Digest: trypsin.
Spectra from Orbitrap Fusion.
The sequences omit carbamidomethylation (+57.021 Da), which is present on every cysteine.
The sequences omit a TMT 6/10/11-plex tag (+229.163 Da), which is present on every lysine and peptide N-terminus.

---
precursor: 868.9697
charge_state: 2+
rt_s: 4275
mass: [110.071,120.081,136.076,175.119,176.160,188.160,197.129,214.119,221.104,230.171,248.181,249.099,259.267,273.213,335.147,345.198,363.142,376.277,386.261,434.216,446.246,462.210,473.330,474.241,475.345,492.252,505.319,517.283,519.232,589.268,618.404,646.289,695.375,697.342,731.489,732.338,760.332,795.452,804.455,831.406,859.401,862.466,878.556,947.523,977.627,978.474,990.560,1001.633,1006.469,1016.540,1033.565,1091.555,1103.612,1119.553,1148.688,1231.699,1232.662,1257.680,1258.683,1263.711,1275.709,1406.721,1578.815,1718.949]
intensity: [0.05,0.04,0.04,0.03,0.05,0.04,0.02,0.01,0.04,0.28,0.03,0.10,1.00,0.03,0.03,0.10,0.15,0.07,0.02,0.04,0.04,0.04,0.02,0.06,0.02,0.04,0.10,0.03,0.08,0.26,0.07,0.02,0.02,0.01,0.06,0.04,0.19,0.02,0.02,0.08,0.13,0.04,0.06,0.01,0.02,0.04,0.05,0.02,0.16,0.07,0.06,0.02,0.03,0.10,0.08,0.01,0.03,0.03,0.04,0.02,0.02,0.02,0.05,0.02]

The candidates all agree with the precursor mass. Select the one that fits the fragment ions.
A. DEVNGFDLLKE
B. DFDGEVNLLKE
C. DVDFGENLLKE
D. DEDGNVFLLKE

D, that is, DEDGNVFLLKE. Ion matches (b and y): 9 for A, 7 for B, 7 for C and 16 for D.

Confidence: highly likely
Fragment annotation: 120.081: imm. F, 230.171: cleaved tag, 345.198: b(1)+, 446.246: a(2)+, 474.241: b(2)+, 505.319: y(2)+, 589.268: b(3)+, 618.404: y(3)+, 646.289: b(4)+, 731.489: y(4)+, 732.338: a(5)+, 760.332: b(5)+, 795.452: b(10)++, 831.406: a(6)+, 859.401: b(6)+, 878.556: y(5)+, 977.627: y(6)+, 978.474: a(7)+, 1006.469: b(7)+, 1091.555: a(8)+, 1119.553: b(8)+, 1148.688: y(8)+, 1263.711: y(9)+